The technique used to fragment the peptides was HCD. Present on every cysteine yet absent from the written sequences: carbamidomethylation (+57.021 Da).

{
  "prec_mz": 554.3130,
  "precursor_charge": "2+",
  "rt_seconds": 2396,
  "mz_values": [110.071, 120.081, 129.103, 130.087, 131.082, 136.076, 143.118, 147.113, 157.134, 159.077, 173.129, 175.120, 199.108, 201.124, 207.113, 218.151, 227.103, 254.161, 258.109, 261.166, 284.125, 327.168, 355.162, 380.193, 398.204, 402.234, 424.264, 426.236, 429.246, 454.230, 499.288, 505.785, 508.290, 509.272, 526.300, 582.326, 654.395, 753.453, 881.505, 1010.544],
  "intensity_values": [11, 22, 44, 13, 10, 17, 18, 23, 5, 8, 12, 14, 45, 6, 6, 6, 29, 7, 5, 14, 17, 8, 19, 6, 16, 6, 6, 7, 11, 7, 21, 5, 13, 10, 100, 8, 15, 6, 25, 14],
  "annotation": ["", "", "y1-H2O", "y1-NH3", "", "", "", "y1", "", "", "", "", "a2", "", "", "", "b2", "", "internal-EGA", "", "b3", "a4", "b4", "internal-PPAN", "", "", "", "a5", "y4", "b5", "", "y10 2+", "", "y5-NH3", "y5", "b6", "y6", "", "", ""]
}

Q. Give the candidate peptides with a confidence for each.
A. PEGAVKPPANK - 98%